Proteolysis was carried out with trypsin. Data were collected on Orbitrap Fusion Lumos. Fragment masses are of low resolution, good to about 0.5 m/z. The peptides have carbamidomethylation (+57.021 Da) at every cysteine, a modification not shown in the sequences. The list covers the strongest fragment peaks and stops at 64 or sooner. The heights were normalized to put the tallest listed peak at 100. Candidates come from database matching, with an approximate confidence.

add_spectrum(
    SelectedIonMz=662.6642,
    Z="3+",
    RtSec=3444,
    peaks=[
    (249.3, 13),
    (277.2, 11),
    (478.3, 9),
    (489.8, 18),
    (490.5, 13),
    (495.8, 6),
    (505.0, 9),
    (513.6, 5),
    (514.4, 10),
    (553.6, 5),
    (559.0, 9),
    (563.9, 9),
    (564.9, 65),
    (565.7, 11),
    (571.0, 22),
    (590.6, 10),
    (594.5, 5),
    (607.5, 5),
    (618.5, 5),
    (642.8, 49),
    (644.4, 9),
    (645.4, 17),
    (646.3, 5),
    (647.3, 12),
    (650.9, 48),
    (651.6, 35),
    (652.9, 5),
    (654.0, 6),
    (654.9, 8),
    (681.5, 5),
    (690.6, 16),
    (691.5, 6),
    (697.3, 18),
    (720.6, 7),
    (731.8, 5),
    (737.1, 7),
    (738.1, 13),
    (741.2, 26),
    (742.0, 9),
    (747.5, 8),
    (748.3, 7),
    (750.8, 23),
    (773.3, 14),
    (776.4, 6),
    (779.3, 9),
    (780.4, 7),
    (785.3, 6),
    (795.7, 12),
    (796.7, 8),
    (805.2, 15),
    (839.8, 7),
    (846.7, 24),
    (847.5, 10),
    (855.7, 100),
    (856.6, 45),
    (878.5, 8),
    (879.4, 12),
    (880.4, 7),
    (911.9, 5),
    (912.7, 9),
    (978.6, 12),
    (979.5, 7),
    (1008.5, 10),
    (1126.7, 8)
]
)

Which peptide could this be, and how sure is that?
{"YLTQTSGKEPTWNFWK": "very high"}

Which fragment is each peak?
249.3 a2 | 277.2 b2 | 478.3 a4 | 489.8 y7^2 | 495.8 b9-H2O^2 | 505.0 b9^2 | 553.6 b10^2 | 564.9 y14-H2O^3 | 571.0 y14^3 | 594.5 y4 | 607.5 b5 | 618.5 y9^2 | 647.3 y10^2 | 681.5 y11-H2O^2 | 690.6 y11^2 | 697.3 b12^2 | 741.2 y12^2 | 805.2 y13^2 | 846.7 y14-H2O^2 | 855.7 y14^2 | 879.4 b8 | 880.4 b8 M+1 | 978.6 y7 | 979.5 y7 M+1 | 1008.5 b9

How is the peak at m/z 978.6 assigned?
m/z 978.6 = y7; the last 7 residues (PTWNFWK), charge 1+.

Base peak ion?
The signal at m/z 855.7 is annotated y14^2: the last 14 residues (TQTSGKEPTWNFWK), charge 2+.

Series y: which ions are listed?
y4, y7, y9, y10, y11, y12, y13 and y14.